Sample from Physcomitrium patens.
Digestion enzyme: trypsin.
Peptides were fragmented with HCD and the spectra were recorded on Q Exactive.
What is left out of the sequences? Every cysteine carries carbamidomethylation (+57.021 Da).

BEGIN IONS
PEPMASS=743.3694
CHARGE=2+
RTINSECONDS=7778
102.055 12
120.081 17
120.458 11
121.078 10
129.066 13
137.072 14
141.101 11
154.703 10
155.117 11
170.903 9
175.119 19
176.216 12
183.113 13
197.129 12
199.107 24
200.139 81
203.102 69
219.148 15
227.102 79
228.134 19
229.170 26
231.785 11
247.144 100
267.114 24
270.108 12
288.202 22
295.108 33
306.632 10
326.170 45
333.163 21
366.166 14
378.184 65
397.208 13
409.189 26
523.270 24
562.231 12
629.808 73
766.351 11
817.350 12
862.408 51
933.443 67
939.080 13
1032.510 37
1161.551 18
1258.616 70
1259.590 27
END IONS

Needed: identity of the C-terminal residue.
Arginine, i.e. R.

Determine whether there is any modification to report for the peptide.
None.

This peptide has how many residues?
The peptide has 13 residues.

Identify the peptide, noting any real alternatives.
NLPEVAGCEVELR
Reliability: 0.99

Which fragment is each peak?
102.055 (imm E), 175.119 (y1), 200.139 (a2), 228.134 (b2), 288.202 (y2), 326.170 (PEV internal), 397.208 (PEVA internal), 629.808 (y11 2+), 862.408 (y7), 933.443 (y8), 1032.510 (y9), 1161.551 (y10), 1258.616 (y11)

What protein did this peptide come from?
ribose-5-phosphate isomerase (LOC112282999, A9TF97), residues 240 to 252.